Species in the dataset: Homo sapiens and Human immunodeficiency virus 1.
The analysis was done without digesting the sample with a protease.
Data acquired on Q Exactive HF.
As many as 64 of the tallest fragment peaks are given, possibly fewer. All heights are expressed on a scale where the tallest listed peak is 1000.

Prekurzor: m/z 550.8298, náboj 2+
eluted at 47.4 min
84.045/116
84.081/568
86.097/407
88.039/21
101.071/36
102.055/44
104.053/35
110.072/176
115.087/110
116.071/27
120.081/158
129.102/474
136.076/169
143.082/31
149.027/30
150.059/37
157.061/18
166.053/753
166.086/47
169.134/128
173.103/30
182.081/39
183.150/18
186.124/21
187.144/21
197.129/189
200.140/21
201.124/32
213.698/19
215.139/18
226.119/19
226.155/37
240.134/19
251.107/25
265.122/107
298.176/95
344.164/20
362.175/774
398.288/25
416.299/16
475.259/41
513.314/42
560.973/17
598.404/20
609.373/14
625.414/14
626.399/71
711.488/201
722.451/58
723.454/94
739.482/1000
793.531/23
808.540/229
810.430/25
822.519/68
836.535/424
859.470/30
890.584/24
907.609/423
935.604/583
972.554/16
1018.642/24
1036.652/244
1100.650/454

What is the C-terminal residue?
Methionine, i.e. M.

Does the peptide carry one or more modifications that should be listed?
Yes. On the peptide: oxidation on M9.

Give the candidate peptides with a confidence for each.
1. KIRDLLPVM[Oxidation] (confidence 99%)

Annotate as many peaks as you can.
739.482: b(6); 362.175: y(3); 166.053: y(1); 935.604: b(8); 84.081: imm. K-NH3; 1100.650: parent; 836.535: b(7); 907.609: a(8); 86.097: imm. L/I; 808.540: a(7); 711.488: a(6); 197.129: PV internal; 169.134: PV-CO internal; 265.122: y(2); 298.176: y(3)-CH4SO; 626.399: b(5); 722.451: b(6)-NH3; 102.055: y(1)-CH4SO; 513.314: b(4); 475.259: y(4); 104.053: imm. M; 201.124: y(2)-CH4SO; 859.470: y(7); 398.288: b(3); 88.039: imm. D; 344.164: y(3)-H2O; 598.404: a(5); 972.554: y(8); 609.373: b(5)-NH3

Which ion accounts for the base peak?
The peak at m/z 739.482 is b(6): the first 6 residues (KIRDLL), charge 1+.

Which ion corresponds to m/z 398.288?
m/z 398.288 corresponds to b(3), i.e. the first 3 residues (KIR), charge 1+.

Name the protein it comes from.
Ubiquitin carboxyl-terminal hydrolase 7 (USP7, Q93009, Homo sapiens), residues 712 to 720.